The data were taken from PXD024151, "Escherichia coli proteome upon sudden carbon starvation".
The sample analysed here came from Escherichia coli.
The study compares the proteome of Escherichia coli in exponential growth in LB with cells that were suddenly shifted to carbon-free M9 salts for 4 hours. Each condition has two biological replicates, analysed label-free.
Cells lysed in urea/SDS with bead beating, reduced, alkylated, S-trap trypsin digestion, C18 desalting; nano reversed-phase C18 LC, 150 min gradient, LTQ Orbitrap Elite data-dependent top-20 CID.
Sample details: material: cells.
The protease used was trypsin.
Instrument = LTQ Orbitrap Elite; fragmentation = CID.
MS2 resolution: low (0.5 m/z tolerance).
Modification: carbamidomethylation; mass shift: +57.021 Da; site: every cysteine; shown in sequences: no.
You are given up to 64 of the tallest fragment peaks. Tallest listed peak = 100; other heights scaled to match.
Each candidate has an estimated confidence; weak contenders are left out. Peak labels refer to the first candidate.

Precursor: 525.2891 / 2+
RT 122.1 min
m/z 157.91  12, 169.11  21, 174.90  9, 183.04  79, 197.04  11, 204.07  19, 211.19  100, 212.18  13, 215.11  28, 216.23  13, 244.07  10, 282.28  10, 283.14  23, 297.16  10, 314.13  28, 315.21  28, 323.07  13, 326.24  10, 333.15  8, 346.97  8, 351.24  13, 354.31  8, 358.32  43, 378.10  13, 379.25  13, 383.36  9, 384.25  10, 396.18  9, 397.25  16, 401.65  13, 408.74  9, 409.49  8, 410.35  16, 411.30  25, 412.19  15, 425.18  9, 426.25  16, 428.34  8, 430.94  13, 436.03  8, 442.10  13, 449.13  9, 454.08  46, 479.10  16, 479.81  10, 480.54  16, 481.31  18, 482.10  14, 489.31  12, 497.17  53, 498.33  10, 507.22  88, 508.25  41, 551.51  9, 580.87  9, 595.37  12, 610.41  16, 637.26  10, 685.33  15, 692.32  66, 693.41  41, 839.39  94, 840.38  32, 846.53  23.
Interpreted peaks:
a2	183.04
y2	204.07
b2	211.19
b3	358.32
y5	595.37
y6	692.32
y7	839.39
y7 13C	840.38
b7	846.53
Possible identities:
  PLFPIYDGK - 0.98
Modified residues: none
Molecular formula: C52H76N10O13
Theoretical neutral mass: 1048.5593 Da
Precursor error: +4.1 ppm
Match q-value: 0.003
From protein: Lipid A biosynthesis myristoyltransferase (lpxM, P24205)
Taxon: Escherichia coli
Peptide ends: one end was not made by the enzyme
Stretches of unproven order: P1-L2, I5-D7, G8-K9